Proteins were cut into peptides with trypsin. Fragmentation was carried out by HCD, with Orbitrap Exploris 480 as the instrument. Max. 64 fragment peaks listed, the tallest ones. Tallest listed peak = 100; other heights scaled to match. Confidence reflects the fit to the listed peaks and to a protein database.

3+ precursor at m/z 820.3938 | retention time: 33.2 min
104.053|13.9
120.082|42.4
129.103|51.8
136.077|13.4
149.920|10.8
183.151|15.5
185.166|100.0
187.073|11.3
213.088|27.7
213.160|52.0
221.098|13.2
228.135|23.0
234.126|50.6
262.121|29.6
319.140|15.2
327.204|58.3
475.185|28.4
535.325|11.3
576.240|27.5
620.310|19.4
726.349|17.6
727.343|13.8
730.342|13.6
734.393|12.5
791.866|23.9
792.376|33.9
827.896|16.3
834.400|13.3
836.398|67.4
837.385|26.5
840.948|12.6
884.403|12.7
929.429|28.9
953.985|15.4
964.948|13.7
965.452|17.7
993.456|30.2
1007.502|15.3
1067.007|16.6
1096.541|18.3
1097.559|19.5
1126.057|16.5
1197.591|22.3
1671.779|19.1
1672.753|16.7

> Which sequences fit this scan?
1. VINFGAGEPDFDTPEHIKEAAMA - 99%

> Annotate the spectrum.
a2 at 185.166, y15^2 at 836.398, b3 at 327.204, b2 at 213.160, NF-CO internal at 234.126, imm(F) at 120.082, y19^2 at 993.456, NF internal at 262.121, y17^2 at 929.429, PDFD internal at 475.185, PD internal at 213.088, IN internal at 228.135, y11 at 1197.591, y6 at 620.310, y15 at 1671.779, y10 at 1096.541, y18^2 M+1 at 965.452, y20^2 at 1067.007, NFG internal at 319.140, imm(M) at 104.053, y18^2 at 964.948, y13^2 at 730.342, y2 at 221.098, GE internal at 187.073

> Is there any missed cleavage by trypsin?
Cleavage did not occur after K18; the total is 1.

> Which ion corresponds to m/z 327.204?
The m/z 327.204 peak is b3, meaning the first 3 residues (VIN), charge 1+.

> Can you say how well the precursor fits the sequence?
+4.9 ppm, based on a calculated m/z of 820.3898.